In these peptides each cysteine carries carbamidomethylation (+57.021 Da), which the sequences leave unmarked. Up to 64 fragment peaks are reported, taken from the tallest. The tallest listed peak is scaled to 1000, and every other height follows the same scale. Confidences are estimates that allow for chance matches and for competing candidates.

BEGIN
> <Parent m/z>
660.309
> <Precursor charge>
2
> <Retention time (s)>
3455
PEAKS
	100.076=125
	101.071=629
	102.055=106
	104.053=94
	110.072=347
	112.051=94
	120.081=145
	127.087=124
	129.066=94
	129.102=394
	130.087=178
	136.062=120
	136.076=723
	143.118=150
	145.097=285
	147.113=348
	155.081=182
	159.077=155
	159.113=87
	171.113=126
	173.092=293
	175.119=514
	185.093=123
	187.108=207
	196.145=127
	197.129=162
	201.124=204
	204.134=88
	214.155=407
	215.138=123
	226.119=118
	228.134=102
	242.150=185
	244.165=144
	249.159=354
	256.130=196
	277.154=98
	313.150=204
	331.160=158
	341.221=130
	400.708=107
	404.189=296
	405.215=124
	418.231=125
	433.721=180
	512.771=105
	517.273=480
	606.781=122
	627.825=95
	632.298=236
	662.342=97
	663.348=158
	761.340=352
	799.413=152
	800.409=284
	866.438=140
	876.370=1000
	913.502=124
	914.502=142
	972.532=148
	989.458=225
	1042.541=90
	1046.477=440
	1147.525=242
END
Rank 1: ATTGIDEDLGGDR
Posterior probability: 99%
Could also be: none in contention
Chemical formula: C52H86N16O24
Matched intensity: 38%
Bond coverage: 9 of 12
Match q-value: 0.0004
Order not fixed by the main ion series: A1-T2, G10-D12
Peak assignments:
y8: 876.370
y1: 175.119
y5: 517.273
y10: 1046.477
y7: 761.340
y4: 404.189
b2: 173.092
a2: 145.097
y11: 1147.525
y6: 632.298
y9: 989.458
b4-H2O: 313.150
b3-H2O: 256.130
b2-H2O: 155.081
b4: 331.160
immonium E: 102.055
internal-LGG: 228.134

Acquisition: The study's record names Caenorhabditis elegans and Homo sapiens. Digestion was done with trypsin. Instrument = Q Exactive HF; fragmentation = HCD.